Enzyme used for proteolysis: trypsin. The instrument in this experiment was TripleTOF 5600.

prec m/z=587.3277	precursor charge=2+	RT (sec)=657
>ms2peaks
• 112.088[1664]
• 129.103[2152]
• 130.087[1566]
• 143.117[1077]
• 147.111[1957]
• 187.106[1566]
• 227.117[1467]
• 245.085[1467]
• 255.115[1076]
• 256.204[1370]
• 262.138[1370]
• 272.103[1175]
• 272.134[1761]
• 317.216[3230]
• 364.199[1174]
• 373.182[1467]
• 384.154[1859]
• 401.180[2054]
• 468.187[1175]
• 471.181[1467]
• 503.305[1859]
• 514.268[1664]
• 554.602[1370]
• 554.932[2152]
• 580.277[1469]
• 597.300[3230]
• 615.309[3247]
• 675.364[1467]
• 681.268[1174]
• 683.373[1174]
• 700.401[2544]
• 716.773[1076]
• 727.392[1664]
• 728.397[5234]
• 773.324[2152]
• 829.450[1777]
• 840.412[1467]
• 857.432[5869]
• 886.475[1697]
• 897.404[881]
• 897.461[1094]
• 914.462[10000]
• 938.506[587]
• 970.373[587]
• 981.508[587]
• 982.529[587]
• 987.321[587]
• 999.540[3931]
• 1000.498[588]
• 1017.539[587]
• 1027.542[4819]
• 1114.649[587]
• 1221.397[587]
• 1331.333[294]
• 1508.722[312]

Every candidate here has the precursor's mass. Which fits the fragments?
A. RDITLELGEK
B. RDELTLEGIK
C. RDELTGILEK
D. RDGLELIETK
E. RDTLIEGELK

B; RDELTLEGIK. Matched b and y ions stand at 6 for A, 11 for B, 7 for C, 5 for D and 8 for E.

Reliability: almost certain, 99%
Fragment annotation:
y1 147.111
y3 317.216
y9 1017.539
b2 272.134
b3 401.180
b4 514.268
b5 615.309
b6 728.397
b7 857.432
b8 914.462
b9 1027.542
y1-H2O 129.103
y1-NH3 130.087
y9-H2O 999.540
b3-NH3 384.154
b5-H2O 597.300
b7-NH3 840.412
a3 373.182
a6 700.401
R-NH3 immonium 112.088